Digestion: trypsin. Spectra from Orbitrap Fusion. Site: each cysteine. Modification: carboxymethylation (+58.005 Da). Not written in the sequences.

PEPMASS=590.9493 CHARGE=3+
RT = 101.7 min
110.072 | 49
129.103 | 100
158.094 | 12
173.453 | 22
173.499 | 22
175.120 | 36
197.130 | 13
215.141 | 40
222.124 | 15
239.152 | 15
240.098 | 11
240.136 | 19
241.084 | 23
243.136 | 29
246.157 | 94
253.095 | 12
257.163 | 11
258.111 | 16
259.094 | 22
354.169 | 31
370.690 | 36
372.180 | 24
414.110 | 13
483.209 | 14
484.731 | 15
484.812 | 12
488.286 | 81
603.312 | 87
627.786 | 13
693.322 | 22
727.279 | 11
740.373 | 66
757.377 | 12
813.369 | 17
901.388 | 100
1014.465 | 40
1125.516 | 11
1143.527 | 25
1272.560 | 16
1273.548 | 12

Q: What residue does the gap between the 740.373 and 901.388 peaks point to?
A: gap=161.015; residue=cysteine (C) with carboxymethylation; residue mass=161.015

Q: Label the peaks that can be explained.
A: y1 +R (175.120), y2 +A (246.157), y4 +LE (488.286), y5 +D (603.312), y6 +H (740.373), y6++ (370.690), y7 +C (901.388), y8 +I (1014.465), y10 +EE (1272.560), y11++ +L (693.322), b2 +KQ (257.163), b6 (757.377), y1-NH3 (158.094), y13-NH3++ (813.369), b2-H2O (239.152), b2-NH3 (240.136), internal EL-CO (215.141), internal QE-H2O (240.098), internal EE-H2O (241.084), internal EL (243.136), internal HD (253.095), internal QE (258.111), internal EE (259.094), internal ELE-H2O (354.169), internal ELE (372.180), internal CHD (414.110), Imm-H (110.072)

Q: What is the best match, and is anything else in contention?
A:
1. KQELEEICHDLEAR [very strong, 99%]